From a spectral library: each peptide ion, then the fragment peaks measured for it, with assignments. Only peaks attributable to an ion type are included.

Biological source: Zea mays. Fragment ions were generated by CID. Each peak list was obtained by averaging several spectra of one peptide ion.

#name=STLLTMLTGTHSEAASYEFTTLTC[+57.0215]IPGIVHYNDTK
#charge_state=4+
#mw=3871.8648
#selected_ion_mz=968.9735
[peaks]
284.155 588 [b3-H2O]
302.164 298 [b3]
415.248 346 [b4]
498.284 242 [b5-H2O]
516.293 373 [b5]
572.284 513 [y10(2+)]
629.324 417 [b6-H2O]
640.282 251 [y5]
647.335 171 [b6]
708.842 170 [y12(2+)]
742.405 215 [b7-H2O]
759.365 323 [y13(2+)]
760.420 126 [b7]
777.342 236 [y6]
815.907 247 [y14(2+)]
866.426 320 [y15(2+)]
876.410 294 [y7]
916.951 314 [y16(2+)]
990.483 291 [y17(2+)]
1038.477 198 [y28(3+)]
1046.509 177 [y9]
1076.172 214 [y29(3+)]
1119.845 196 [y30(3+)]
1143.563 999 [y10]
1153.533 588 [y31(3+)]
1180.061 137 [y20(2+)]
1191.229 223 [y32(3+)]
Reliability: near certain

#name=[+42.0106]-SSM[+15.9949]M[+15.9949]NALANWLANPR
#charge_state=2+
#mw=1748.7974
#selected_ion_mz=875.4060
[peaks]
255.148 331 [y2-NH3]
272.169 719 [y2]
346.105 240 [b3-H2O]
369.188 315 [y3-NH3]
386.215 315 [y3]
457.246 368 [y4]
493.139 331 [b4-H2O]
570.332 737 [y5]
632.234 368 [b6-CH4SO]
678.222 167 [b6-H2O]
679.187 167 [b6-NH3]
696.230 372 [b6]
756.414 479 [y6]
792.276 167 [b7-NH3]
809.312 167 [b7]
870.455 999 [y7]
871.445 278 [y7 M+1]
941.498 740 [y8]
1054.582 536 [y9]
1125.625 406 [y10]
1239.663 278 [y11]
Reliability: near certain

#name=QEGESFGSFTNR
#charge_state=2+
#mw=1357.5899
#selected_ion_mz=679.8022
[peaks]
258.104 64 [b2]
274.099 46 [internal GES]
289.156 50 [y2]
298.098 55 [b3-NH3]
390.203 100 [y3]
426.153 69 [b4-H2O]
427.138 129 [b4-NH3]
444.164 69 [b4]
514.170 176 [b5-NH3]
531.197 44 [b5]
537.270 166 [y4]
624.300 195 [y5]
661.238 38 [b6-NH3]
663.309 53 [y6-H2O]
664.302 43 [y6-NH3]
670.786 999 [parent-H2O(2+)]
718.258 45 [b7-NH3]
828.388 423 [y7]
897.405 48 [y8-H2O]
915.419 465 [y8]
1044.462 56 [y9]
1101.480 277 [y10]
1230.525 55 [y11]
Reliability: near certain

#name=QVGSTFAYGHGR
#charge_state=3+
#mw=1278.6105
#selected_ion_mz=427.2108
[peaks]
211.105 42 [b2-NH3]
232.137 91 [y2]
330.654 41 [y6(2+)]
352.166 35 [y3-NH3]
354.177 74 [b4-H2O]
358.144 47 [internal YGH]
369.192 161 [y3]
393.170 43 [internal GSTF]
404.190 57 [y7(2+)]
407.192 43 [internal STFA]
409.189 43 [y4-NH3]
421.207 33 [parent-H2O(3+)]
421.530 55 [parent-NH3(3+)]
439.187 30 [internal FAYG]
446.209 50 [y8-NH3(2+)]
454.709 47 [y8(2+)]
455.215 134 [b5-H2O]
456.201 30 [b5-NH3]
498.233 29 [y9(2+)]
526.741 48 [y10(2+)]
589.276 938 [y5]
602.282 150 [b6-H2O]
643.283 130 [y6-NH3]
660.309 999 [y6]
673.317 106 [b7-H2O]
807.375 306 [y7]
908.427 91 [y8]
1052.472 34 [y10]
Reliability: near certain